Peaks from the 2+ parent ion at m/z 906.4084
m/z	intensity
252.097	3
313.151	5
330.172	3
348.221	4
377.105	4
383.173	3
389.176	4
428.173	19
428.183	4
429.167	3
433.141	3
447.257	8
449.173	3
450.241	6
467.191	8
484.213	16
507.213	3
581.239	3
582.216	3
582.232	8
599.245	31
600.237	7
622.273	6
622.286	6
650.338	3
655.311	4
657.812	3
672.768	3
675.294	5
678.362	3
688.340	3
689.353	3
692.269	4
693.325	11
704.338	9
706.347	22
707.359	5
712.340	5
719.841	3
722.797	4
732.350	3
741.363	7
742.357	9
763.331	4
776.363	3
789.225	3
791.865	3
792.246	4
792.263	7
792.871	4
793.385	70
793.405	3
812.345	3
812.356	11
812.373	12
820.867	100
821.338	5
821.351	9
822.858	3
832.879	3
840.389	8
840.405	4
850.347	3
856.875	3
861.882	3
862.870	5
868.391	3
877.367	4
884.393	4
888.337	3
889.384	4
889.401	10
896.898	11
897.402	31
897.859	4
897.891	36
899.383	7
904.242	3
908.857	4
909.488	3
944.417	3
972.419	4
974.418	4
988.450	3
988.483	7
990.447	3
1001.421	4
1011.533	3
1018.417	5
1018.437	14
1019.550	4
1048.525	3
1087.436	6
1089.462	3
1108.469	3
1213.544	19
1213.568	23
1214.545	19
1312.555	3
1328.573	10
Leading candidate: GNPNTDPEFFAGDCTVK (confidence 0.99)
Chemical formula: C78H114N20O28S
Monoisotopic mass: 1810.7832 Da
Precursor mass error: +10.5 ppm
Share of listed intensity explained: 41%
Backbone bonds with an ion: 8 of 16
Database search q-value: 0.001
Protein: SCP2 domain-containing protein (NEF87_001315, A0ABY6HND2)
Protein positions: 134-150
Organism: Candidatus Lokiarchaeum
Fragment matches: 450.241 -> y4; 622.286 -> y6 +GD; 693.325 -> y7 +A; 840.389 -> y8 +F; 1213.544 -> y11 +PEF; 1328.573 -> y12 +D; 820.867 -> y15(2+) +PNT; 383.173 -> b4; 484.213 -> b5 +T; 599.245 -> b6 +D; 972.419 -> b9 +PEF; 763.331 -> y14-H2O(2+); 812.356 -> y15-NH3(2+); 252.097 -> b3-NH3; 467.191 -> b5-NH3; 581.239 -> b6-H2O; 582.216 -> b6-NH3; 897.402 -> p-H2O(2+); 897.891 -> p-NH3(2+); 313.151 -> internal PNT; 1214.545 -> y11 13C

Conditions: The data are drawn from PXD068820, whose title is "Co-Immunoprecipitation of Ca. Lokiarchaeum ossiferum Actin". The analysed material came from Candidatus Lokiarchaeum ossiferum. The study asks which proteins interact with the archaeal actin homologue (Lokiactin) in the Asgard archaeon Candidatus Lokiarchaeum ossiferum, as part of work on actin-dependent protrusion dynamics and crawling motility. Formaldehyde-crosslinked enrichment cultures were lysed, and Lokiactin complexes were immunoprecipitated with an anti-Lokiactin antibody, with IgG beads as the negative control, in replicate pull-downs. Conditions of this sample: material: formaldehyde-crosslinked cell lysate; treatment: anti-Lokiactin antibody pull-down; extract: immunoprecipitation, on-bead digest. Proteolysis: trypsin. The experiment used timsTOF HT as its mass spectrometer.